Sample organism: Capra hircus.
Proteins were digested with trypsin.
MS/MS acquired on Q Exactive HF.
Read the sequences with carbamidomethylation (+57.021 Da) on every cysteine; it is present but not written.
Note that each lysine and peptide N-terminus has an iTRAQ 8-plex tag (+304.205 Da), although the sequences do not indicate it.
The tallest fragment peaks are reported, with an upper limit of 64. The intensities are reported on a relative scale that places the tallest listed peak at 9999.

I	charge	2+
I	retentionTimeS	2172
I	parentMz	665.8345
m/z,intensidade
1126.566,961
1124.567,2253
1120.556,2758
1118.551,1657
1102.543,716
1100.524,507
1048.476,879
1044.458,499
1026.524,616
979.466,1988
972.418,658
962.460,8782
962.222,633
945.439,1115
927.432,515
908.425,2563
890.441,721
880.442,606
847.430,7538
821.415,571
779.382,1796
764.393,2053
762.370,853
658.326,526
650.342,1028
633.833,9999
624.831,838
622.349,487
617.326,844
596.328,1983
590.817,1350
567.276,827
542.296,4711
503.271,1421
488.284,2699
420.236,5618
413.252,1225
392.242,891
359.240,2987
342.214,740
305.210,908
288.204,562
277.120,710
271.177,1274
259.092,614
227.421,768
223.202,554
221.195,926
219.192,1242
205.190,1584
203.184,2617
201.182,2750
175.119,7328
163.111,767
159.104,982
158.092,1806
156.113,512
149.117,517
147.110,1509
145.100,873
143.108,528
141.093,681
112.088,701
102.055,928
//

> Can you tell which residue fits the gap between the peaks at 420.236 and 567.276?
The distance between the peaks is 147.040, which fits the residue mass of methionine (M) with oxidation, 147.035.

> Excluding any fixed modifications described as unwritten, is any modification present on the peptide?
Yes, the peptide has oxidation on M2.

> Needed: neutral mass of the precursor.
With 1.00728 as the proton mass, (m/z − 1.00728) × 2 = 1329.654 Da.

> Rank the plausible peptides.
1. DM[+15.9949]FEEALR | 0.99

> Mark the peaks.
y1	175.119
y2	288.204
y3	359.240
y4	488.284
y5	617.326
y6	764.393
b1	420.236
b2	567.276
y1-NH3	158.092
y2-NH3	271.177
y3-NH3	342.214
y7-CH4SO	847.430
b3-CH4SO	650.342
b5-CH4SO	908.425
b6-CH4SO	979.466
a1	392.242
prec-CH4SO 2+	633.833
imm E	102.055
imm R-NH3	112.088

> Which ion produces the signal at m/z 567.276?
The peak at m/z 567.276 is b2: the first 2 residues (DM), charge 1+.

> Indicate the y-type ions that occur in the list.
y1, y2, y3, y4, y5 and y6.

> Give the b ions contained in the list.
b1 and b2.